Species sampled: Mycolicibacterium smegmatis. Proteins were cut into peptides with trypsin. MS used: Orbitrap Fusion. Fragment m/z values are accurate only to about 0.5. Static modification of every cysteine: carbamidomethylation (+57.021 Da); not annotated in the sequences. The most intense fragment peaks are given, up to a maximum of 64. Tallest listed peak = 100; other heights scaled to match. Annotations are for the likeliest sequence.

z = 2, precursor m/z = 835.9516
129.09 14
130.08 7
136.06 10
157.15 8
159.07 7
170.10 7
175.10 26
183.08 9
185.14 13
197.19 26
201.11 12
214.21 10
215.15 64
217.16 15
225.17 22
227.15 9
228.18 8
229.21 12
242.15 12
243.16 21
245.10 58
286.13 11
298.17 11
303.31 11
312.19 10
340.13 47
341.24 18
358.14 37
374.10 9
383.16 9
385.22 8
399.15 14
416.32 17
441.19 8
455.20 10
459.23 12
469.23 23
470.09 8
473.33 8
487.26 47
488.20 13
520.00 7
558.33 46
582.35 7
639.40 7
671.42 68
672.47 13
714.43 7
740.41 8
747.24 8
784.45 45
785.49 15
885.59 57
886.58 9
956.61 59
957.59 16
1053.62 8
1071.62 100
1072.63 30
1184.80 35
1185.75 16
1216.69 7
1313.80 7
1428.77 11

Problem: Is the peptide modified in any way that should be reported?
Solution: Negative.

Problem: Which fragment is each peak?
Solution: {"175.10": "y1 +R", "303.31": "y2 +Q", "416.32": "y3 +I", "558.33": "y5 +AA", "671.42": "y6 +I", "784.45": "y7 +I", "885.59": "y8 +T", "956.61": "y9 +A", "1071.62": "y10 +D", "1184.80": "y11 +L", "1313.80": "y12 +E", "1428.77": "y13 +D", "243.16": "b2 +EI", "358.14": "b3 +D", "157.15": "y1-H2O", "286.13": "y2-NH3", "399.15": "y3-NH3", "1053.62": "y10-H2O", "225.17": "b2-H2O", "340.13": "b3-H2O", "469.23": "b4-H2O", "582.35": "b5-H2O", "215.15": "a2", "459.23": "a4", "487.26": "b4 or y4", "470.09": "b4-H2O M+1", "672.47": "y6 M+1", "785.49": "y7 M+1", "886.58": "y8 M+1", "957.59": "y9 M+1", "1072.63": "y10 M+1", "1185.75": "y11 M+1"}

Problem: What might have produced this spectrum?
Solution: EIDELDATIIAAIQR [99%]